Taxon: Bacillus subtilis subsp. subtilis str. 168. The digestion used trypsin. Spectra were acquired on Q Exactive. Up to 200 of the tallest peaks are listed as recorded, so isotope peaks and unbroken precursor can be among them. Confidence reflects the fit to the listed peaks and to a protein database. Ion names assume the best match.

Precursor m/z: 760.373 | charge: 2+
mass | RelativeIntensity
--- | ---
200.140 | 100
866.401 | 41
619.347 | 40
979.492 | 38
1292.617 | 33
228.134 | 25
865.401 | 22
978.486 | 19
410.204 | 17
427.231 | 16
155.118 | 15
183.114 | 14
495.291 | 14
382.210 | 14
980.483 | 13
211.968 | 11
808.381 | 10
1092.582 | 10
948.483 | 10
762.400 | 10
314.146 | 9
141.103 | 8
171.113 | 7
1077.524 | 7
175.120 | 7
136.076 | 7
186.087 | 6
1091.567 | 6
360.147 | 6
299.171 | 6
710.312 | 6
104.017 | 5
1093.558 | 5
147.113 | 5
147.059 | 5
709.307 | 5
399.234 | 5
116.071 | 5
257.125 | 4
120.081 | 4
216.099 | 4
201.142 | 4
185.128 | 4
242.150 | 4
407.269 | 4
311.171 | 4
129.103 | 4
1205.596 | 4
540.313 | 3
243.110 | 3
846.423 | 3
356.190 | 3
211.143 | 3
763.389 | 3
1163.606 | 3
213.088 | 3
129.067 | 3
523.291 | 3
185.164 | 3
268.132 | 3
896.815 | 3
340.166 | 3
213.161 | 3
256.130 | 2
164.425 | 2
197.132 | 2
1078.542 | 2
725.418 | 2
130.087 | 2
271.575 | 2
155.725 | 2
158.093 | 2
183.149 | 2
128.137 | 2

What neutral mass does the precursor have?
By the relation M = (m/z − 1.00728) × 2, M is 1518.731 Da.

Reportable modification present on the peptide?
Yes. Modification list: methylation on E8.

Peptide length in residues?
Residues: 13.

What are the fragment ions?
120.081 immonium F, 129.103 y1-18, 130.087 y1-17, 147.113 y1, 200.140 a2, 201.142 a2 M+1, 216.099 SGA internal, 228.134 b2, 407.269 y3, 619.347 y5, 762.400 y6, 948.483 y7, 1077.524 y8, 1205.596 y10, 1292.617 y11

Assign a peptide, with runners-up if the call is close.
NISGAEWE(me)PDFLK [highly likely, 90%]

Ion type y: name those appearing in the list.
y1, y3, y5, y6, y7, y8, y10 and y11.

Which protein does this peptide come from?
Probable 6-phospho-beta-glucosidase (licH, P46320), residues 235 to 247.